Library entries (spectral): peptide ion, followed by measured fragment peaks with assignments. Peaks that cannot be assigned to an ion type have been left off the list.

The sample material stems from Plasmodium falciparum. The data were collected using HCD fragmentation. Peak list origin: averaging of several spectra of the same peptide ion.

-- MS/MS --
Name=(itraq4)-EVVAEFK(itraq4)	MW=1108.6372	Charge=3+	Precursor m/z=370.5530
#m/z (Th), Abund, Annotation
102.056, 0.229, E immonium
145.109, 0.155, cleaved tag
173.093, 0.037, int AE-CO
201.089, 0.025, int AE
219.647, 0.020, y2++
246.159, 0.121, a1
274.154, 0.484, b1
274.190, 0.022, y1-NH3
291.217, 1.000, y1
345.228, 0.080, a2
373.223, 0.471, b2
438.287, 0.279, y2
444.298, 0.070, a3
472.293, 0.233, b3
515.336, 0.038, a4
543.331, 0.059, b4
549.321, 0.085, y3-H2O
567.332, 0.022, y3
Chance of being right: 0.99

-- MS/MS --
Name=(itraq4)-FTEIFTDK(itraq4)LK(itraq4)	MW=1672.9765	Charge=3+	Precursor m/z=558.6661
#m/z (Th), Abund, Annotation
145.109, 0.232, cleaved tag
291.215, 1.000, y1
338.751, 0.702, y3++
404.299, 0.331, y2
446.789, 0.140, y5++
520.322, 0.233, y6++
522.267, 0.332, b3
552.662, 0.155, prec-H2O+++
576.866, 0.229, y7++
635.847, 0.066, b8++
636.352, 0.122, int FTDK(itraq4)
641.389, 0.129, y8++
676.495, 0.200, y3
691.908, 0.236, y9++
791.523, 0.061, y4
892.571, 0.138, y5
1039.633, 0.079, y6
Chance of being right: 0.99